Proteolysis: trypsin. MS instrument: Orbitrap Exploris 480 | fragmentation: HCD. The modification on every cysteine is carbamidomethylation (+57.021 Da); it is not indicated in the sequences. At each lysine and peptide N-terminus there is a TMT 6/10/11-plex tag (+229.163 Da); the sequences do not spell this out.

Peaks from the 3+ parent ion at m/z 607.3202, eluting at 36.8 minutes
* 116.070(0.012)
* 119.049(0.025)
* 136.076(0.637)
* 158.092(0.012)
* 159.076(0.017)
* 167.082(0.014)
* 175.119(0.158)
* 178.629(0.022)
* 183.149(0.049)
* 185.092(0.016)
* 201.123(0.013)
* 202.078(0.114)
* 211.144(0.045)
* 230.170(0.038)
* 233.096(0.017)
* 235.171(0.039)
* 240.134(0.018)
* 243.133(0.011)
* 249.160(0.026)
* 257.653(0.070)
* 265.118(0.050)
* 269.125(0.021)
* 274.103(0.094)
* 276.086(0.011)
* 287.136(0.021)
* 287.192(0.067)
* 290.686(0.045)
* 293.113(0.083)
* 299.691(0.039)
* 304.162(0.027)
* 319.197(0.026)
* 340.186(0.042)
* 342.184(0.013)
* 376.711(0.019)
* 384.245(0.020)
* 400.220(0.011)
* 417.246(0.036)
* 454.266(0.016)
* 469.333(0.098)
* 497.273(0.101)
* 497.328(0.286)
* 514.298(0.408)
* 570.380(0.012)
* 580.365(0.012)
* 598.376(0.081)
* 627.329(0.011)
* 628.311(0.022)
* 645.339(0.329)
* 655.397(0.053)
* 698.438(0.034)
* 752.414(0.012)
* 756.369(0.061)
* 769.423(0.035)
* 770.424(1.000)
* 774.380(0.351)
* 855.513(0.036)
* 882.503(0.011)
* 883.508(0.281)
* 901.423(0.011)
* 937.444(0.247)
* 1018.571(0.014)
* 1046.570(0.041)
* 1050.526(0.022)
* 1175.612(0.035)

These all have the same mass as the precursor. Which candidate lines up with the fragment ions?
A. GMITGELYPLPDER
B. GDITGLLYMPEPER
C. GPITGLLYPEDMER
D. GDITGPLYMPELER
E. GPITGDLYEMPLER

Option: E; peptide: GPITGDLYEMPLER. The b and y ion matches total 3 for A, 3 for B, 7 for C, 10 for D and 18 for E.

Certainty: 99%
Interpreted peaks:
175.12,y1
304.16,y2
417.25,y3
514.30,y4
257.65,y4 2+
645.34,y5
774.38,y6
937.44,y7
1050.53,y8
287.19,b1
384.25,b2
497.33,b3
598.38,b4
655.40,b5
770.42,b6
883.51,b7
1046.57,b8
1175.61,b9
158.09,y1-NH3
287.14,y2-NH3
400.22,y3-NH3
497.27,y4-NH3
627.33,y5-H2O
628.31,y5-NH3
756.37,y6-H2O
580.37,b4-H2O
752.41,b6-H2O
469.33,a3
570.38,a4
855.51,a7
1018.57,a8
159.08,int(TG)
183.15,int(PI-CO)
211.14,int(PI)
243.13,int(LE)
265.12,int(YE-CO)
274.10,int(TGD)
293.11,int(YE)
340.19,int(PLE)
342.18,int(MPL)
136.08,Y immonium
230.17,intact tag